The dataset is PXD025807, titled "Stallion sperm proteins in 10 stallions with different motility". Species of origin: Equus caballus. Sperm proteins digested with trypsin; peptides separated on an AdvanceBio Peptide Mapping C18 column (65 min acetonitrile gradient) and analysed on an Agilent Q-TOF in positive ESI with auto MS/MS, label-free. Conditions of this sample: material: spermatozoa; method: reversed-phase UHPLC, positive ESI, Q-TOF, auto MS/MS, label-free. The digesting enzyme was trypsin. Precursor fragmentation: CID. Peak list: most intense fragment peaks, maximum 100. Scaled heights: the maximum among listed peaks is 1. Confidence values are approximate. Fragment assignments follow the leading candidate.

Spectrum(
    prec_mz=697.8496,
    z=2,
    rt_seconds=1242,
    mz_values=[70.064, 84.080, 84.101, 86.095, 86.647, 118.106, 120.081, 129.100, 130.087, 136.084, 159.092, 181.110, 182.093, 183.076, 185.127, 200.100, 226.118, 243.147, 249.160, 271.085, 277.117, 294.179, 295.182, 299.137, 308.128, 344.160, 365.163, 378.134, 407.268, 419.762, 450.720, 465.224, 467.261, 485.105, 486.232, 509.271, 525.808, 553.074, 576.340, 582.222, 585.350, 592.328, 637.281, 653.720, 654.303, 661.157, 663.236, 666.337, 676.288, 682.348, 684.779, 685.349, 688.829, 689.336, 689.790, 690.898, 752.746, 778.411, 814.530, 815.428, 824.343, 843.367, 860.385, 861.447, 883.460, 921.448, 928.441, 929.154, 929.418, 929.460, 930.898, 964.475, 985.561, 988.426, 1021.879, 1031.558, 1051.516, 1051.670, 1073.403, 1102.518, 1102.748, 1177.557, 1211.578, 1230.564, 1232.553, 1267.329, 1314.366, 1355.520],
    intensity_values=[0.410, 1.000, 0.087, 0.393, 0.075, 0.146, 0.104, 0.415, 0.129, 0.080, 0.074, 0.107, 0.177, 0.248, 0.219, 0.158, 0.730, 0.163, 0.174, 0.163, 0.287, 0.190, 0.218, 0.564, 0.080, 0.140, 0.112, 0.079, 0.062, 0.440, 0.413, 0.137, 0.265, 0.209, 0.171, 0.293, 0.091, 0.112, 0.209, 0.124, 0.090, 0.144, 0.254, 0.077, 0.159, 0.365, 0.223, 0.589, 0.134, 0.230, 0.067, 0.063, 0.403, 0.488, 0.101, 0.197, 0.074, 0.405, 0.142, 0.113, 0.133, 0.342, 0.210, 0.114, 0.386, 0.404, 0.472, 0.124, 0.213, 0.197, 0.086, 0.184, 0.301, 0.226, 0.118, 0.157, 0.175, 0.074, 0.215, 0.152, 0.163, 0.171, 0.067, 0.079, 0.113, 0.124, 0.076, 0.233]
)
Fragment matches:
- 294.179: y(2) +FK
- 407.268: y(3) +I
- 685.349: y(5) +YD
- 928.441: y(8) +GGE
- 467.261: b(4)
- 988.426: b(9)
- 129.100: y(1)-H2O
- 130.087: y(1)-NH3
- 1230.564: b(11)-H2O
- 689.336: precursor-NH3^2
- 84.080: immonium K-NH3
- 86.095: immonium L/I
- 120.081: immonium F
Suggested sequence: [-17.0265]-QLNKGGEYDIFK (very likely, 90%)
Matched intensity: 21%; Bonds covered: 4 of 11; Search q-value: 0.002; Source protein: Golgi associated RAB2B interactor family member 3 (GARIN3, A0A9L0SY79); Residues: 85-96; Measured neutral mass: 1393.685 Da; Order not fixed by the main ion series: Q1-K4, G5-E7, Y8-D9, F11-K12